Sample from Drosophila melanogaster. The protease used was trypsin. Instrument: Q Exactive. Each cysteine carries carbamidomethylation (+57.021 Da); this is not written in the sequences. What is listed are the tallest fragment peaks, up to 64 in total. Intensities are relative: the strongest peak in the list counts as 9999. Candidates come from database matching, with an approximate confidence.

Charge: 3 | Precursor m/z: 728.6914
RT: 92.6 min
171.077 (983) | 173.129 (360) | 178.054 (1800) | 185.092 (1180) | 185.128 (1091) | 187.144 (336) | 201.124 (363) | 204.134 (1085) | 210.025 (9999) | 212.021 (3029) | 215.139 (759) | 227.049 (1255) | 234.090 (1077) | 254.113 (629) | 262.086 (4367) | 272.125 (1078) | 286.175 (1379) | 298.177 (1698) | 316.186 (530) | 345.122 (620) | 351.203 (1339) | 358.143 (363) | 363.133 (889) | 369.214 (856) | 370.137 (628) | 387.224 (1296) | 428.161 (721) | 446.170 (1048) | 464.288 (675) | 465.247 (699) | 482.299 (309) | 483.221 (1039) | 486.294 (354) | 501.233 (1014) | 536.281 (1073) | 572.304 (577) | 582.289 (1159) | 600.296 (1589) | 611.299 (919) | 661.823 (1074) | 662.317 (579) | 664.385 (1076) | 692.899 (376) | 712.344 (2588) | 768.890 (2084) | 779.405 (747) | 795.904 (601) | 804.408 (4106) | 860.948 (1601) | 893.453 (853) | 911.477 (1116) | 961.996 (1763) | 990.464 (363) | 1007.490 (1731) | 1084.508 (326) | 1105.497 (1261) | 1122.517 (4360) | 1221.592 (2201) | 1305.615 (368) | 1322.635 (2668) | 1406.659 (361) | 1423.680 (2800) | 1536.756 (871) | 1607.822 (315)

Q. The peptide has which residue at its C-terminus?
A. Lysine (K).

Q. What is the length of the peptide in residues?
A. Residue count: 20.

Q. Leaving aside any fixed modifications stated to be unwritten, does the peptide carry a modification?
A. Negative.

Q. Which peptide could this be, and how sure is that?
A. TCTTLALTTVDNNDKANFGK - near certain

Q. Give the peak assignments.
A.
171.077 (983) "?" | 173.129 (360) "int TV-CO" | 178.054 (1800) "?" | 185.092 (1180) "?" | 185.128 (1091) "int LA" | 187.144 (336) "int TL-CO" | 201.124 (363) "int TV" | 204.134 (1085) "y2" | 210.025 (9999) "?" | 212.021 (3029) "?" | 215.139 (759) "int TL" | 227.049 (1255) "?" | 234.090 (1077) "a2" | 254.113 (629) "?" | 262.086 (4367) "b2" | 272.125 (1078) "?" | 286.175 (1379) "int TLA" | 298.177 (1698) "int TTL-H2O" | 316.186 (530) "int TTL" | 345.122 (620) "b3-H2O" | 351.203 (1339) "y3" | 358.143 (363) "?" | 363.133 (889) "b3" | 369.214 (856) "?" | 370.137 (628) "?" | 387.224 (1296) "int TTLA" | 428.161 (721) "?" | 446.170 (1048) "b4-H2O" | 464.288 (675) "?" | 465.247 (699) "y4" | 482.299 (309) "?" | 483.221 (1039) "?" | 486.294 (354) "?" | 501.233 (1014) "?" | 536.281 (1073) "y5" | 572.304 (577) "?" | 582.289 (1159) "?" | 600.296 (1589) "?" | 611.299 (919) "y11++" | 661.823 (1074) "y12++" | 662.317 (579) "?" | 664.385 (1076) "y6" | 692.899 (376) "?" | 712.344 (2588) "y13++" | 768.890 (2084) "y14++" | 779.405 (747) "y7" | 795.904 (601) "?" | 804.408 (4106) "y15++" | 860.948 (1601) "y16++" | 893.453 (853) "y8" | 911.477 (1116) "y17++" | 961.996 (1763) "y18++" | 990.464 (363) "y9-NH3" | 1007.490 (1731) "y9" | 1084.508 (326) "?" | 1105.497 (1261) "y10-NH3" | 1122.517 (4360) "y10" | 1221.592 (2201) "y11" | 1305.615 (368) "y12-NH3" | 1322.635 (2668) "y12" | 1406.659 (361) "y13-NH3" | 1423.680 (2800) "y13" | 1536.756 (871) "y14" | 1607.822 (315) "y15"

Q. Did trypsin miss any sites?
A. The chain stayed uncut after K15, which makes 1.

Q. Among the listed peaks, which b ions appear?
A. b2 and b3.

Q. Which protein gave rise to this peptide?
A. Large ribosomal subunit protein eL8 (RpL7A, P46223), residues 203 to 222.

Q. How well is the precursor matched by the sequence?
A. The expected m/z is 728.6916, making the error -0.2 ppm.